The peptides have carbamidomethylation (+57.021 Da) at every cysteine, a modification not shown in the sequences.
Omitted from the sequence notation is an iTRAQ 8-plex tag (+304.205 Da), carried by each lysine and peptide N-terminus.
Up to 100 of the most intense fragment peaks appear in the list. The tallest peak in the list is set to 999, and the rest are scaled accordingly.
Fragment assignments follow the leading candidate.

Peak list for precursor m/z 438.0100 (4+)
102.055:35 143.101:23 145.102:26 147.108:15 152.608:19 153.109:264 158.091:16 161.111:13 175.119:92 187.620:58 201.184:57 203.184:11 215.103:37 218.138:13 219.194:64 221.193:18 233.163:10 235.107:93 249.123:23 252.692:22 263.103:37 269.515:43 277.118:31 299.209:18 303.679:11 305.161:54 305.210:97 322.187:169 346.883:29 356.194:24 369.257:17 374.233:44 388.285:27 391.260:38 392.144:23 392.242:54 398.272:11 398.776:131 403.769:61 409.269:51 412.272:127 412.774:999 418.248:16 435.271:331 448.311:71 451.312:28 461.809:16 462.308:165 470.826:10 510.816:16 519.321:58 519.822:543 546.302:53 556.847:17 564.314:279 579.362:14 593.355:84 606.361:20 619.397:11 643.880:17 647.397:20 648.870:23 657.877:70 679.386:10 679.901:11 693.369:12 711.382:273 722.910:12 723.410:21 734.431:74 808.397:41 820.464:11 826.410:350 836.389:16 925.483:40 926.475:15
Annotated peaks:
175.119,y1
322.187,y2
435.271,y3
218.138,y3 2+
564.314,y4
711.382,y5
356.194,y5 2+
826.410,y6
925.483,y7
679.386,y8 2+
392.242,b1
412.774,b2 2+
462.308,b3 2+
519.822,b4 2+
593.355,b5 2+
657.877,b6 2+
158.091,y1-NH3
305.161,y2-NH3
418.248,y3-NH3
546.302,y4-H2O
693.369,y5-H2O
808.397,y6-H2O
403.769,b2-H2O 2+
510.816,b4-H2O 2+
648.870,b6-H2O 2+
215.103,int. VN(+0.98)
235.107,int. N(+0.98)F-CO
249.123,int. FE-CO
263.103,int. N(+0.98)F
277.118,int. FE
392.144,int. N(+0.98)FE
647.397,int. KVN(+0.98)
102.055,Imm-E
305.210,cleaved tag
Best hit: SKVN(+0.98)FEIFR
Certainty: very strong, 99%
Theoretical neutral mass: 1748.0082 Da
Precursor mass error: +1.5 ppm
Cleavages seen: 8 of 8
Species: Phaeodactylum tricornutum
Precursor neutral mass: 1748.011 Da
Stretches of unproven order: none

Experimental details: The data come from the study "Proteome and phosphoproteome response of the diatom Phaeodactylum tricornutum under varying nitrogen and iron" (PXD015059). The sample was sourced from Phaeodactylum tricornutum. Recorded for this sample: material: cells. Digest: trypsin. The instrument used was LTQ Orbitrap Velos.